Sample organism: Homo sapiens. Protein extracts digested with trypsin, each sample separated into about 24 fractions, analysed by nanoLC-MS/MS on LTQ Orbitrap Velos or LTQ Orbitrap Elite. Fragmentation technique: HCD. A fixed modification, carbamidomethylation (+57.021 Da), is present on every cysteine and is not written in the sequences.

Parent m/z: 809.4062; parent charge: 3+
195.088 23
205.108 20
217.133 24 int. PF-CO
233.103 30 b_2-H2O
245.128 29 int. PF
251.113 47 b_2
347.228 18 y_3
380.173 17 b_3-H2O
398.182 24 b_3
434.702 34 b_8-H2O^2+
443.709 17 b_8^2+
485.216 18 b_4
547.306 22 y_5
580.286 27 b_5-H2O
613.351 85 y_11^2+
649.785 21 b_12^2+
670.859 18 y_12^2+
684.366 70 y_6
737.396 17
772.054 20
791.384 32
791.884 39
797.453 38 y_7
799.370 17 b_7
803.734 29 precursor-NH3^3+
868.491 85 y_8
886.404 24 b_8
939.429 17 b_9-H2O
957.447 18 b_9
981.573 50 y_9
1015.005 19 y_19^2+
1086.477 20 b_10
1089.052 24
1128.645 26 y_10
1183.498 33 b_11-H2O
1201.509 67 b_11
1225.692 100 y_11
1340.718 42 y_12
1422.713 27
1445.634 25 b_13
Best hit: [Acetyl]-AHFSISNSAEDPFIAIHAESKL (confidence 99%)
Modifications: acetylation on the N-terminus; Calculated mass: 2425.1914 Da; Order not fixed by the main ion series: A1-H2, I5-N7, A18-E19, S20-L22